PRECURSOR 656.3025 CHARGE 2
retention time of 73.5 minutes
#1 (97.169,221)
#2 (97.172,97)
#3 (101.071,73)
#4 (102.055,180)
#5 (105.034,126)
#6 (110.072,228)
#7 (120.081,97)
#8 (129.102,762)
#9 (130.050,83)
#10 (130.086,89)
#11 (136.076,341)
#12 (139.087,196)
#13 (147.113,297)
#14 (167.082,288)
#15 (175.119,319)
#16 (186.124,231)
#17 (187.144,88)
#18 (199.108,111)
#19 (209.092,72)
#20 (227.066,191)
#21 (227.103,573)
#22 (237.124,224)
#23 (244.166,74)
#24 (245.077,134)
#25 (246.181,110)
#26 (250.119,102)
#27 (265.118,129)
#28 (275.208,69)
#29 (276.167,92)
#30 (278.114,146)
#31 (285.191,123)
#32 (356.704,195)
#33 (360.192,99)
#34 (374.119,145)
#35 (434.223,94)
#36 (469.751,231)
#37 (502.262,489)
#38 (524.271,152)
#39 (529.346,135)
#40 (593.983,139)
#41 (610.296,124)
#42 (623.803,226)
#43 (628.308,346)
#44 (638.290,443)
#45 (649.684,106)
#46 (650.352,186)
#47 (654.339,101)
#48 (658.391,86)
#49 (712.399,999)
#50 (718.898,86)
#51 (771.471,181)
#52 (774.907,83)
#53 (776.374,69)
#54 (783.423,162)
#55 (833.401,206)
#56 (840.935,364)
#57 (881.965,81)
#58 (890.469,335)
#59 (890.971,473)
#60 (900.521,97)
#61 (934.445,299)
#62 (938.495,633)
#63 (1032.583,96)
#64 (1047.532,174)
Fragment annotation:
175.119,y1 +R
276.167,y2 +T
502.262,y4 +PE
712.399,y6 +PL
356.704,y6^2
938.495,y8 +PE
469.751,y8^2
245.077,b2 +ED
374.119,b3 +E
227.066,b2-18
102.055,a1
Proposed peptide: EDEPEPLPETR
Match confidence: high, 90%
Also possible: -
Chemical formula: C55H86N14O23 | Theoretical neutral mass: 1310.5990 Da | Explained intensity: 27% | Backbone bonds with an ion: 6 of 10 | Protein: Another transcription unit protein (Atu, Q94546) | Organism: Drosophila melanogaster | Precursor neutral mass: 1310.590 Da | Residues whose order the peaks leave open: E1-D2, P4-E5, P6-L7, P8-E9

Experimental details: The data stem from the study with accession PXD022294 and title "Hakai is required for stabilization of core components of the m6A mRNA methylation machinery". In terms of species, the sample is from Drosophila melanogaster. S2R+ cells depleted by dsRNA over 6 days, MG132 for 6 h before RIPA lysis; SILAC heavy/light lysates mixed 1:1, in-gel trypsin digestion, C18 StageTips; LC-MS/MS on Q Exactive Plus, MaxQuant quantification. Experimental condition: strain: S2R+; material: cells; genotype: control knockdown (lacZ dsRNA). Protease for the digest: trypsin. The instrument in this experiment was Q Exactive Plus; ions were fragmented by HCD.